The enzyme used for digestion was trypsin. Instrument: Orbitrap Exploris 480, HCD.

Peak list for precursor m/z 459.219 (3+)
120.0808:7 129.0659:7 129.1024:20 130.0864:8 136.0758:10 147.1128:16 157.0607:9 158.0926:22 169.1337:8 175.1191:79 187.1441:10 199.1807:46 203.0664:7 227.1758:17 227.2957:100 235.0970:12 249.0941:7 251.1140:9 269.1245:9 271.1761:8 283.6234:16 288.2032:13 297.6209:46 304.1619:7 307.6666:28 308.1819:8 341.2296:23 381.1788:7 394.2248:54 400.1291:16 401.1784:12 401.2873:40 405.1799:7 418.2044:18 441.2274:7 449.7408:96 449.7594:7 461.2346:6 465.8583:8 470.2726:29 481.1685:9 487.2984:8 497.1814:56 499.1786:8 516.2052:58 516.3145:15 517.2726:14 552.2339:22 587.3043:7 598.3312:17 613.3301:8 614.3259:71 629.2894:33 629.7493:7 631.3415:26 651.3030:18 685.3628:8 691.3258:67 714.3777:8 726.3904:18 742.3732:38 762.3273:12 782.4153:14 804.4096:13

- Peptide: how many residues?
  The peptide has 12 residues.

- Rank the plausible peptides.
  {"HM[+15.9949]DPPPAPVQDR": 0.99}

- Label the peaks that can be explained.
  175.1191 (y1), 418.2044 (y3), 517.2726 (y4), 614.3259 (y5), 307.6666 (y5++), 685.3628 (y6), 782.4153 (y7), 400.1291 (b3), 497.1814 (b4), 249.0941 (b4++), 297.6209 (b5++), 762.3273 (b7), 158.0926 (y1-NH3), 401.1784 (y3-NH3)